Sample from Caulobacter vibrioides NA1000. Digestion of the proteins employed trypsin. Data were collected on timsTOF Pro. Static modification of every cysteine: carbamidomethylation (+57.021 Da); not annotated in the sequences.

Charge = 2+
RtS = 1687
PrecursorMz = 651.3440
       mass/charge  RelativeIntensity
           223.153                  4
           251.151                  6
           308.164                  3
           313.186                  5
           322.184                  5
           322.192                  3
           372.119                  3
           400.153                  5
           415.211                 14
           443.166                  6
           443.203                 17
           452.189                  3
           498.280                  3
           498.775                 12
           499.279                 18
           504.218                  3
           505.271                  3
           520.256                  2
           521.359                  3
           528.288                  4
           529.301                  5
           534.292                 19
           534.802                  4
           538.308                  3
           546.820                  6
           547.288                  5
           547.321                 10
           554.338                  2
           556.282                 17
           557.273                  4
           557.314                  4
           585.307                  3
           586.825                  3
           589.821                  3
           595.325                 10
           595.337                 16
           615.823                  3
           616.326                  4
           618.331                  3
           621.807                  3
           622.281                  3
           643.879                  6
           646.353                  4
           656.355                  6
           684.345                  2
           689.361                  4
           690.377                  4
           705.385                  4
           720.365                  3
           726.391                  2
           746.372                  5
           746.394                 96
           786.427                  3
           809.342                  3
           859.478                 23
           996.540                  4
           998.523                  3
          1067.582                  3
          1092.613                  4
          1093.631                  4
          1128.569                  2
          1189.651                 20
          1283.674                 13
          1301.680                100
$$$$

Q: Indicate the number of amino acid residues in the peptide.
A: It contains 12 residues.

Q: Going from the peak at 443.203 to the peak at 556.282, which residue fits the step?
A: Peak-to-peak difference 113.079; matches leucine or isoleucine (L/I), residue mass 113.084.

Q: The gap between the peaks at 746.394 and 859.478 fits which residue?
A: The gap amounts to 113.084; the matching residue is leucine or isoleucine (L/I) at residue mass 113.084.

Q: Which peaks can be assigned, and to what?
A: 618.331 [y5], 746.394 [y7 +GA], 859.478 [y8 +I], 1067.582 [y10 +AH], 534.292 [y10++], 615.823 [y11++ +Y], 443.203 [b4], 556.282 [b5 +I], 684.345 [b7 +GA], 996.540 [b10 +IQA], 498.775 [b10++], 415.211 [a4], 528.288 [a5], 1301.680 [p], 313.186 [internal-AIQ], 322.184 [internal-AHI]

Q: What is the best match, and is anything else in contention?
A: AYAHIGAIQAMR
Confidence in the match: 0.99